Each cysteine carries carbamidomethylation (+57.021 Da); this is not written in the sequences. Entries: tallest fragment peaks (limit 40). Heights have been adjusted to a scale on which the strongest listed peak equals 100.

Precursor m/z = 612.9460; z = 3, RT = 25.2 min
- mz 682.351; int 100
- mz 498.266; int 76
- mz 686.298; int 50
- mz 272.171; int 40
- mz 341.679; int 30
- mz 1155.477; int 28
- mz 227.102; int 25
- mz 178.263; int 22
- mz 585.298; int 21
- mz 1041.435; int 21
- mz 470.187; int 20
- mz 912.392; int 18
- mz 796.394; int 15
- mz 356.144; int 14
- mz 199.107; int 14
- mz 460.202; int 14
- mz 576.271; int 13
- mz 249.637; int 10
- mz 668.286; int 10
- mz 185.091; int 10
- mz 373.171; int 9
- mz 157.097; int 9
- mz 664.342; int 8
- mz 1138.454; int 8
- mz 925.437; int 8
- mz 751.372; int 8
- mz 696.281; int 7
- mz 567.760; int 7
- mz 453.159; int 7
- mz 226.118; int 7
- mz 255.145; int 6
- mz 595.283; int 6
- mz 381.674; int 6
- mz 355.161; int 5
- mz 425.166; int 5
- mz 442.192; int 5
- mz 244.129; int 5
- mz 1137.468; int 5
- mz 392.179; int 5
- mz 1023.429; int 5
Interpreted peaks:
157.097: internal-SP-CO
185.091: internal-SP
226.118: b2-H2O
227.102: b2-NH3
244.129: b2
249.637: y4++
255.145: y2-NH3
272.171: y2
341.679: y6++
355.161: b3-H2O
356.144: b3-NH3
373.171: b3
392.179: b7++
442.192: b4-H2O
460.202: b4
470.187: internal-PEEN
498.266: y4
567.760: y10-NH3++
576.271: y10++
585.298: y5
664.342: y6-H2O
668.286: b6-H2O
682.351: y6
686.298: b6
696.281: internal-PEPEEN
796.394: y7
912.392: b8
925.437: y8
1023.429: b9-H2O
1041.435: b9
1137.468: b10-H2O
1138.454: b10-NH3
1155.477: b10
Candidate: DKESPEPEENPSPEPR - 99%
Elemental formula: C76H117N21O32 | Precursor error: -0.6 ppm | Intensity explained: 90% | From protein: Hepatic and glial cell adhesion molecule (HEPACAM, A0A096MPM8) | Protein positions: 315-330

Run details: Recorded for this sample: organism: Papio (baboon). Proteolytic enzyme: trypsin. Instrument = Orbitrap Fusion Lumos; fragmentation = HCD.